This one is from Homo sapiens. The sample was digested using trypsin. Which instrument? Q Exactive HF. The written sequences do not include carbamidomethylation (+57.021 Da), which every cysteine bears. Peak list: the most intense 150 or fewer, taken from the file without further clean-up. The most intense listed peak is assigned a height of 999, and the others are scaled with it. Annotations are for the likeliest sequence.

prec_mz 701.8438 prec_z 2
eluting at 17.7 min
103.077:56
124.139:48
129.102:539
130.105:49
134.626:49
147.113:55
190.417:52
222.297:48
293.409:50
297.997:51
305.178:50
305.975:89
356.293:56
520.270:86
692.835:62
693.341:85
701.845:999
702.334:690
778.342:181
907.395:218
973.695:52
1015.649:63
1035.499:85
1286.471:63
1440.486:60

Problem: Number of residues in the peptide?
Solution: 13 residues.

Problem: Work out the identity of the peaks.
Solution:
| m/z | ion |
|---|---|
| 701.85 | precursor^2 |
| 129.10 | y1-18 |
| 907.40 | y9 |
| 778.34 | y8 |
| 520.27 | y6 |
| 693.34 | precursor-17^2 |
| 1035.50 | y10 |
| 692.84 | precursor-18^2 |
| 147.11 | y1 |
| 305.18 | y3 |
| 130.11 | y1-18 isotope |

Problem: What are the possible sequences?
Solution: (-17.03)-QQKKEEESAGGTK
ID confidence: firm
Other possibilities: none

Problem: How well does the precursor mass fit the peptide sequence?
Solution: Calculation gives m/z 701.8441, hence an error of -0.4 ppm.

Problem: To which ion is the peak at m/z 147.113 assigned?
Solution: The ion y1 gives the peak at m/z 147.113; it corresponds to the last residue (K), charge 1+.